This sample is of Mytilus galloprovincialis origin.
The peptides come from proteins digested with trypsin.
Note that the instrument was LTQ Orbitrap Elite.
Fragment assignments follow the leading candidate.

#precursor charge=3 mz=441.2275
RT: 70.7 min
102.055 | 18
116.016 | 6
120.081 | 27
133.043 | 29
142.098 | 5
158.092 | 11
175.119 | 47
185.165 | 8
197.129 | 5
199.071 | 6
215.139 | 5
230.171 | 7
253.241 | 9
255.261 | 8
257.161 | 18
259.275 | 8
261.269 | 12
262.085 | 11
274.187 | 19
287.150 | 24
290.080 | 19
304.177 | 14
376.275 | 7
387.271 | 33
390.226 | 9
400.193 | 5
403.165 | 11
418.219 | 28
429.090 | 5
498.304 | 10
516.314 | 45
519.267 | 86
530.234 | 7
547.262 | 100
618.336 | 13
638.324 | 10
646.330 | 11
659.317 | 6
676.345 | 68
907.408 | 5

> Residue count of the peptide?
A total of 10 residues.

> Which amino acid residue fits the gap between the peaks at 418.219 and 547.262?
Delta = 129.043; match: glutamate (E) (residue mass 129.043).

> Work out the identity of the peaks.
175.119	y1 +R
274.187	y2 +V
387.271	y3 +L
516.314	y4 +E
676.345	y5 +C(+57.02)
304.177	b2 +FR
418.219	b3 +N
547.262	b4 +E
646.330	b5 +V
158.092	y1-NH3
257.161	y2-NH3
498.304	y4-H2O
659.317	y5-NH3
287.150	b2-NH3
530.234	b4-NH3
390.226	a3
519.267	a4
618.336	a5
262.085	int(C(+57.02)E-CO)
290.080	int(C(+57.02)E)
400.193	int(RNE)
403.165	int(C(+57.02)EL)
102.055	immonium E
120.081	immonium F
133.043	immonium C(cam)

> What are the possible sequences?
FRNEVC(+57.02)ELVR
Confidence in the match: very high

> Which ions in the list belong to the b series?
b2, b3, b4 and b5.

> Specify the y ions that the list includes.
y1, y2, y3, y4 and y5.

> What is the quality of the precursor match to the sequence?
Taking 441.2276 as the calculated m/z, the error equals -0.1 ppm.